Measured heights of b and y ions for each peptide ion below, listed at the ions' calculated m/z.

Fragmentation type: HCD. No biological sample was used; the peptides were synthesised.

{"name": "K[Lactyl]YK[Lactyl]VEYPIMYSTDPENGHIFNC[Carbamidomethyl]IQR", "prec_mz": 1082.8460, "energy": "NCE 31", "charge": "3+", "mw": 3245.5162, "Mz": [175.119, 303.178, 364.187, 396.711, 416.262, 564.303, 572.788, 583.311, 663.371, 690.335, 792.414, 837.404, 950.488, 955.477, 994.964, 1041.462, 1051.985, 1052.530, 1144.568, 1165.614, 1205.567, 1228.062, 1258.611, 1296.654, 1336.123, 1342.118, 1416.138, 1472.680], "intensity": [16, 10, 42, 1, 2, 100, 4, 1, 23, 1, 12, 1, 1, 9, 1, 2, 1, 1, 7, 1, 1, 2, 3, 4, 2, 1, 2, 2], "ann": ["y1", "y2", "b2", "b5++", "y3", "b3", "y9++", "b8++", "b4", "y5", "b5", "y6", "y7", "b6", "b15++", "y17++", "b16++", "b7", "y9", "b8", "b19++", "y20++", "y10", "b9", "b21++", "y22++", "b22++", "b23++"]}

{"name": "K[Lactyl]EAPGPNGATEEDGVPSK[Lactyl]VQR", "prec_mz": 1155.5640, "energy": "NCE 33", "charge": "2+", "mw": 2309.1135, "Mz": [175.119, 303.178, 330.166, 401.203, 402.246, 602.362, 689.394, 786.447, 878.429, 885.515, 894.432, 906.940, 942.537, 955.466, 990.985, 1057.564, 1186.606, 1315.649, 1416.697, 1487.734, 1544.755, 1755.851, 1812.872, 1909.925], "intensity": [9, 7, 12, 18, 8, 3, 6, 100, 6, 3, 3, 4, 35, 66, 12, 17, 16, 9, 22, 6, 14, 7, 5, 5], "ann": ["y1", "y2", "b2", "b3", "y3", "y4", "y5", "y6", "y16++", "y7", "b9", "y17++", "y8", "y18++", "y19++", "y9", "y10", "y11", "y12", "y13", "y14", "y16", "y17", "y18"]}

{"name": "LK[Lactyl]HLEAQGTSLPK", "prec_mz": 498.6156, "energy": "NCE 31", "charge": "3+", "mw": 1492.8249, "Mz": [147.113, 222.644, 244.166, 282.679, 314.207, 347.200, 357.250, 365.708, 382.719, 444.282, 451.266, 475.259, 522.290, 545.329, 564.350, 569.299, 590.820, 602.351, 690.878, 693.393, 730.409, 764.430, 801.446, 892.489, 930.489], "intensity": [100, 2, 83, 5, 8, 36, 5, 1, 16, 23, 44, 3, 11, 14, 13, 13, 3, 47, 9, 37, 8, 20, 21, 3, 3], "ann": ["y1", "y4++", "y2", "b4++", "b2", "b5++", "y3", "y7++", "b6++", "y4", "b3", "b8++", "y10++", "y5", "b4", "b10++", "y11++", "y6", "y12++", "b5", "y7", "b6", "y8", "b7", "y9"]}

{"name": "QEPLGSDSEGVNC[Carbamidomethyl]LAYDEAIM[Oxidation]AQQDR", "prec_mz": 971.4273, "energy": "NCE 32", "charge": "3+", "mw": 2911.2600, "Mz": [175.119, 258.108, 290.146, 309.154, 355.161, 382.671, 418.204, 439.213, 468.245, 474.732, 525.267, 539.253, 546.263, 612.299, 617.300, 764.336, 814.358, 877.420, 943.400, 948.457, 1000.422, 1077.499, 1099.490, 1192.526, 1213.533, 1355.590, 1426.627, 1486.648, 1539.711], "intensity": [72, 44, 31, 2, 10, 6, 63, 15, 20, 2, 8, 10, 52, 16, 97, 100, 12, 44, 10, 31, 24, 36, 36, 45, 14, 53, 33, 2, 9], "ann": ["y1", "b2", "y2", "y5++", "b3", "y6++", "y3", "y7++", "b4", "y8++", "b5", "y9++", "y4", "b6", "y5", "y6", "b8", "y7", "b9", "y8", "b10", "y9", "b11", "y10", "b12", "y11", "y12", "b14", "y13"]}

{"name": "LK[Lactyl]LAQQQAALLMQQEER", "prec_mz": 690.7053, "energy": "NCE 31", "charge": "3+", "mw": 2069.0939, "Mz": [175.119, 217.106, 281.135, 304.162, 313.697, 314.207, 345.164, 377.727, 410.685, 427.292, 441.756, 467.227, 477.274, 498.329, 512.793, 523.769, 561.263, 569.335, 626.387, 689.321, 691.397, 754.446, 820.362, 878.954, 882.504, 933.446, 948.498, 953.541, 1024.579, 1046.530, 1117.567, 1137.663, 1188.604, 1316.663, 1444.721], "intensity": [35, 1, 1, 18, 26, 48, 3, 40, 5, 22, 73, 5, 96, 22, 25, 1, 25, 9, 34, 46, 30, 15, 100, 1, 6, 88, 1, 5, 31, 50, 40, 9, 26, 4, 1], "ann": ["y1", "y3++", "y4++", "y2", "b5++", "b2", "y5++", "b6++", "y6++", "b3", "b7++", "y7++", "b8++", "b4", "b9++", "y8++", "y4", "b10++", "b5", "y5", "b12++", "b6", "y6", "y15++", "b7", "y7", "b16++", "b8", "b9", "y8", "y9", "b10", "y10", "y11", "y12"]}

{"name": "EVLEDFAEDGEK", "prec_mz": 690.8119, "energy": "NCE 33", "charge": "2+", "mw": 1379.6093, "Mz": [147.113, 229.118, 333.177, 448.204, 648.284, 795.352, 910.379, 1039.422, 1152.505], "intensity": [100, 40, 27, 14, 33, 20, 41, 29, 25], "ann": ["y1", "b2", "y3", "y4", "y6", "y7", "y8", "y9", "y10"]}